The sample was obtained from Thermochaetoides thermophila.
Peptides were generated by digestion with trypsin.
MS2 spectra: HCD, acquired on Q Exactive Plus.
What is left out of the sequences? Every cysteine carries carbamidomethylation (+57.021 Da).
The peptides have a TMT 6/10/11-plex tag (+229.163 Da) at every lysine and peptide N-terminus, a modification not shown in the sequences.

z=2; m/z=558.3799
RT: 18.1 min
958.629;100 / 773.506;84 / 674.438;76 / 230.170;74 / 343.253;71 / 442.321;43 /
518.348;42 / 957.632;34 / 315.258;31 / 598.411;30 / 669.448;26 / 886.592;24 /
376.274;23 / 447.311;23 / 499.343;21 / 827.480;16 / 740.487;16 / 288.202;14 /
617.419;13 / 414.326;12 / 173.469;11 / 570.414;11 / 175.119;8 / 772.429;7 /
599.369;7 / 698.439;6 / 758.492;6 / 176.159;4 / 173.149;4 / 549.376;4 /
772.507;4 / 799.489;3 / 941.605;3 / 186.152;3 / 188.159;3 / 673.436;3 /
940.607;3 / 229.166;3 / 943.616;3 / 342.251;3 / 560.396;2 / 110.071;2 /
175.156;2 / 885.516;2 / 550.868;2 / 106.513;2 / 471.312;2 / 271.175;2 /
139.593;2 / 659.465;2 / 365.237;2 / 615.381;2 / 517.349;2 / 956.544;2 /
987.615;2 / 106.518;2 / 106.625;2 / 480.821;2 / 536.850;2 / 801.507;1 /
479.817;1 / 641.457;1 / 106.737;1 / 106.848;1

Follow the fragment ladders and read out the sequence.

The uncharged mass of the precursor at m/z 558.3799 (2+) is 1114.745 Da.

y ladder from the C-terminus, baseline water + proton = 19.018:
y1 376.274: +357.256 = K(+229.16)
y2 447.311: +71.037 = A
y3 518.348: +71.037 = A
y4 617.419: +99.071 = V
y5 674.438: +57.019 = G
y6 773.506: +99.068 = V
Delta mass, final y ion to intact peptide (MH+): 342.25 = L/I with the terminal +229.16

b-ion ladder, read starting at the N-terminus, from a single proton (1.007):
b1 343.253: +342.246 = L/I with the terminal +229.16
b2 442.321: +99.068 = V
b3 499.343: +57.022 = G
b4 598.411: +99.068 = V
b5 669.448: +71.037 = A
b6 740.487: +71.039 = A
The whole peptide (MH+ - H2O) lies 357.25 above the last b ion, matching K(+229.16)

The matching sequence is LVGVAAK, which has a calculated mass of 1114.748 Da. Caveat: nothing in these steps tells L from I.

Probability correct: 99%
Assignments:
y6: 773.506
y5: 674.438
tag ion: 230.170
b1: 343.253
b2: 442.321
y3: 518.348
a1: 315.258
b4: 598.411
b5: 669.448
y1: 376.274
y2: 447.311
b3: 499.343
b6: 740.487
y4: 617.419
a2: 414.326
a4: 570.414
precursor-H2O^2+: 549.376
a5: 641.457
Likely interfering peptide: LGAQVELR (2+, m/z 557.84): y1 175.119, y2 288.202, b3 471.312, b4 599.369, b5 698.439, y7 772.429, b6 827.480